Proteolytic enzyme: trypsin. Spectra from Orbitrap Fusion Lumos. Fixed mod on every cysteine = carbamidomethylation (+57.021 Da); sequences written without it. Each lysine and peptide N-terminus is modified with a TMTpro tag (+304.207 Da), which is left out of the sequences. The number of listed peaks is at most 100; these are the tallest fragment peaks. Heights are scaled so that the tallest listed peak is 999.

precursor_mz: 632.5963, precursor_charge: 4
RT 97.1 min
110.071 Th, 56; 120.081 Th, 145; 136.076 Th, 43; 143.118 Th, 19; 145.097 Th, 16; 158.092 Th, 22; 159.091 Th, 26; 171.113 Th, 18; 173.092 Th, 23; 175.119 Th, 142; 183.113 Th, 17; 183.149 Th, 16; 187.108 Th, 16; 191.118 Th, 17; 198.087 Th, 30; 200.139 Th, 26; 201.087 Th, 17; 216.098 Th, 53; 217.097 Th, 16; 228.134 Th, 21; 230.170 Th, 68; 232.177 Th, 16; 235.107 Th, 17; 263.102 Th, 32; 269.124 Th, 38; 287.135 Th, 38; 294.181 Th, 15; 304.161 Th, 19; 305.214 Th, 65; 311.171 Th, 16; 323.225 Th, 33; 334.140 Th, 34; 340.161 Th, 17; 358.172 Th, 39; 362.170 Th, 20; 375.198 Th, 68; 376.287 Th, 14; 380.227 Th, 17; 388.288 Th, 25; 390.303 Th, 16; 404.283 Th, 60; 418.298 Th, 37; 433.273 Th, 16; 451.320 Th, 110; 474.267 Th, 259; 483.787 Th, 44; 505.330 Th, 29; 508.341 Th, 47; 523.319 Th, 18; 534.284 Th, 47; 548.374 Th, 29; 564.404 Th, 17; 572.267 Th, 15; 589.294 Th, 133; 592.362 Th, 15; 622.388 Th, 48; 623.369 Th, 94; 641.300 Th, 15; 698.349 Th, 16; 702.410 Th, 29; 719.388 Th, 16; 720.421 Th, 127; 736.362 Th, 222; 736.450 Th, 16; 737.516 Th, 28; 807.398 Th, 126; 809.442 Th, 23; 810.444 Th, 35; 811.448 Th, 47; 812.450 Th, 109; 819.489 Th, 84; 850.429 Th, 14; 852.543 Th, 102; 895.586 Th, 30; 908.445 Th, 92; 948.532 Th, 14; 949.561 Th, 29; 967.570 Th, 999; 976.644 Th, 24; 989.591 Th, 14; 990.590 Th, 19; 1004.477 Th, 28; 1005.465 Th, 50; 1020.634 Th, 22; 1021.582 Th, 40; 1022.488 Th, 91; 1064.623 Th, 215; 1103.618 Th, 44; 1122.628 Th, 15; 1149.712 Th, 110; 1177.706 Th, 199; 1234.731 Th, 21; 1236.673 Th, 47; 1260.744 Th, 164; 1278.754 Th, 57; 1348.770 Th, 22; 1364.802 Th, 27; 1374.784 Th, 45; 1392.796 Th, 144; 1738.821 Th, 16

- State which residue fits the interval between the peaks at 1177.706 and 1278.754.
  It works out to 101.048, which fits threonine (T) (residue mass 101.048).

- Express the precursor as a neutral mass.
  M = (m/z − 1.00728) × 4 = 2526.356 Da.

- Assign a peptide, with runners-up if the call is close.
  KDDPLTNLNTAFDVAER [confident]

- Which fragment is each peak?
  imm F (120.081), internal VA-CO (143.118), internal TA-CO (145.097), y(1)-NH3 (158.092), internal VA (171.113), internal TA (173.092), y(1) (175.119), internal TN-H2O (198.087), internal NL-CO (200.139), internal AE (201.087), internal TN (216.098), internal NL (228.134), internal FD-CO (235.107), internal FD (263.102), y(2)-NH3 (287.135), y(2) (304.161), cleaved tag (305.214), internal AFD (334.140), y(3)-NH3 (358.172), internal FDV (362.170), y(3) (375.198), y(4) (474.267), y(5)-NH3 (572.267), y(5) (589.294), y(6) (736.362), b(1) (737.516), y(7) (807.398), b(2) (852.543), y(8) (908.445), b(3)-H2O (949.561), b(3) (967.570), y(9)-H2O (1004.477), y(9)-NH3 (1005.465), y(9) (1022.488), b(4) (1064.623), a(5) (1149.712), b(5) (1177.706), b(6)-H2O (1260.744), b(6) (1278.754), a(7) (1364.802), b(7)-H2O (1374.784), b(7) (1392.796)